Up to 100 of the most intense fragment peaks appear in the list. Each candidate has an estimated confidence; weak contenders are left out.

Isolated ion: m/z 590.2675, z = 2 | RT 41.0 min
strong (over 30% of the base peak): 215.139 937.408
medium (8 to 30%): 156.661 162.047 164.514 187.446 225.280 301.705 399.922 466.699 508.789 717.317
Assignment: LEGYESDNPR (confidence 60%)
Labelled peaks: {"a2+": 215.139, "y6+": 717.317, "y8+": 937.408}

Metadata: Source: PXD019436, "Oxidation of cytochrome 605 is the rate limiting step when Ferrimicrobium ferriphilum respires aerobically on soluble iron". The origin of the sample is Ferrimicrobium acidiphilum DSM 19497. Conditions of this sample: strain: DSM 19497; material: cells. Peptides were generated by digestion with trypsin. These are HCD spectra acquired on Orbitrap Fusion.